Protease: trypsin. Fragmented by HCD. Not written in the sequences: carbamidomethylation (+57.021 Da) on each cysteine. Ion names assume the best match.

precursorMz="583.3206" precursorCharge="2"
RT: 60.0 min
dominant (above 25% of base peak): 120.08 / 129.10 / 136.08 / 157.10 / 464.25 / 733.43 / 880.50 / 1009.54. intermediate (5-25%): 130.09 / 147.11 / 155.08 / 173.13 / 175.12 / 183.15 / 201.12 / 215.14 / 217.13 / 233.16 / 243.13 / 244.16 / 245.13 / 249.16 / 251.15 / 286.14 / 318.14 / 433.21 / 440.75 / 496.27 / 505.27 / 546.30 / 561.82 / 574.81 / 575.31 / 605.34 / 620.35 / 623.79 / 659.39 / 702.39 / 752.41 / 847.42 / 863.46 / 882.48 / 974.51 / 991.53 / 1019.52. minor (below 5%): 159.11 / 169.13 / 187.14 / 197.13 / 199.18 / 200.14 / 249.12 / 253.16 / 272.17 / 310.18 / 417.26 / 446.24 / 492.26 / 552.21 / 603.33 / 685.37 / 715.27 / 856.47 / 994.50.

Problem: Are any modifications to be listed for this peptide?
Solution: Yes. Mods: carbamylation on the N-terminus.

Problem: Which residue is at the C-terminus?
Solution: Lysine, written K.

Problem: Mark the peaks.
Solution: [(120.08, "imm F"), (129.10, "a1"), (130.09, "y1-17"), (136.08, "imm Y"), (147.11, "y1"), (155.08, "internal PG"), (157.10, "b1"), (286.14, "b2"), (310.18, "y2"), (318.14, "internal PGY"), (417.26, "internal FLR"), (433.21, "b3"), (440.75, "y7^2"), (446.24, "y4-18"), (464.25, "y4"), (496.27, "y8-18^2"), (505.27, "y8^2"), (546.30, "internal EFLR"), (574.81, "p-17^2"), (575.31, "p-17^2 isotope"), (603.33, "y5-17"), (620.35, "y5"), (685.37, "b5-17"), (702.39, "b5"), (733.43, "y6"), (856.47, "b7"), (880.50, "y7"), (991.53, "y8-18"), (1009.54, "y8")]

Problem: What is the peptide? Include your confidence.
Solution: [Carbamyl]-IEFLRPGYK, very high, 99%

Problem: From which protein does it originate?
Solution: Small subunit processome component 20 homolog (UTP20, O75691), residues 2761 to 2769.

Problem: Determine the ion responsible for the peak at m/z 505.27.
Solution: The ion y8^2 gives the peak at m/z 505.27; it corresponds to the last 8 residues (EFLRPGYK), charge 2+.

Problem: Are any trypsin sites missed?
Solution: Zero missed sites.

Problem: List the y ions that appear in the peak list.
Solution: y1, y2, y4, y5, y6, y7 and y8.